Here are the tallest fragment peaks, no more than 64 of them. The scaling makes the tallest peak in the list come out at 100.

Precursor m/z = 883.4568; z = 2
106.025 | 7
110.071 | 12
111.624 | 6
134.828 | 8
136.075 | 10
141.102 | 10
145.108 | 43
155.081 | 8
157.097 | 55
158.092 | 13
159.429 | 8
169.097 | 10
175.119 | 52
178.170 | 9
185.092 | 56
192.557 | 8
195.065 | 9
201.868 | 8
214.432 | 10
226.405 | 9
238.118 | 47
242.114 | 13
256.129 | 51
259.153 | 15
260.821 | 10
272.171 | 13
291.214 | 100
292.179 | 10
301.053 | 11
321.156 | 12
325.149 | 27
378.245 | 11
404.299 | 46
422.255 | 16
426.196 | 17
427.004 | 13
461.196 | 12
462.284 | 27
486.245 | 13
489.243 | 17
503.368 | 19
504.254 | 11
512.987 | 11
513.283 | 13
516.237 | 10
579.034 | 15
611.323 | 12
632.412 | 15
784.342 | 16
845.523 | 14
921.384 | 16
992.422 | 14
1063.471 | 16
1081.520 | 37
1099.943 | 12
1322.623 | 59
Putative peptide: [iTRAQ4plex]-NTGSC[Carbamidomethyl]QEAAAEVLK[iTRAQ4plex]
Match confidence: confident, 99%
Monoisotopic mass: 1764.8920 Da
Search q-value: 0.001
From protein: Serine palmitoyltransferase 2 (Sptlc2, P97363)
Organism: Mus musculus
Precursor neutral mass: 1764.899 Da
Order not shown by the fragments: T2-S4, C5-E7
Assigned peaks: intact tag 145.108; b1 259.153; y1 291.214; y2 404.299; b4-H2O 486.245; y3 503.368; b4 504.254; y4 632.412; y7 845.523; b7 921.384; b8 992.422; b9 1063.471

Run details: Taxonomy: Mus musculus. Proteins were cut into peptides with trypsin. These spectra were measured on Q Exactive.